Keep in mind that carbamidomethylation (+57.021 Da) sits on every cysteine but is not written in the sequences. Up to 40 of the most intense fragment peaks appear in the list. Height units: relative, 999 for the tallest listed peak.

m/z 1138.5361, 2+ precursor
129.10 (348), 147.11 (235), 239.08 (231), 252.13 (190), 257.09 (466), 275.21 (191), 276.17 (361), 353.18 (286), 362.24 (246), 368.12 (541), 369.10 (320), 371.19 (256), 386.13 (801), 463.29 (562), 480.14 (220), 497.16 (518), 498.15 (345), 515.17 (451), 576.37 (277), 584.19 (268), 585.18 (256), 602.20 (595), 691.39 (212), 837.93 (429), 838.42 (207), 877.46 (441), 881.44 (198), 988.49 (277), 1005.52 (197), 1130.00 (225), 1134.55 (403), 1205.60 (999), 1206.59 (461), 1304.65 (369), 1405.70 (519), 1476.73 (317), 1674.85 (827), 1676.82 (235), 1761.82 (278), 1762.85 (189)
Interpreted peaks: y1-H2O at 129.10, y1 at 147.11, b2-H2O at 239.08, b2 at 257.09, y2 at 275.21, y3 at 362.24, b3-H2O at 368.12, b3-NH3 at 369.10, internal PTAT at 371.19, b3 at 386.13, y4 at 463.29, b4-H2O at 497.16, b4-NH3 at 498.15, b4 at 515.17, y5 at 576.37, b5-H2O at 584.19, b5-NH3 at 585.18, b5 at 602.20, y6 at 691.39, y16²⁺ at 837.93, y8 at 877.46, y17²⁺ at 881.44, y9-NH3 at 988.49, y9 at 1005.52, precursor-NH3²⁺ at 1130.00, y10 at 1134.55, y11 at 1205.60, y12 at 1304.65, y13 at 1405.70, y14 at 1476.73, y16 at 1674.85
Top hit: (+27.99)-NNEESPTATVAEQGEDITSKK
Confidence: more likely than not
Competing matches: none found

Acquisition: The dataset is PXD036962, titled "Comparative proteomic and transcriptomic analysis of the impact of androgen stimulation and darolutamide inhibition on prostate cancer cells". Taxonomy: Homo sapiens. Conditions of this sample: strain: VCaP; material: prostate cancer cell line. Digestion was done with trypsin. Run on Q Exactive Plus, fragmented with HCD.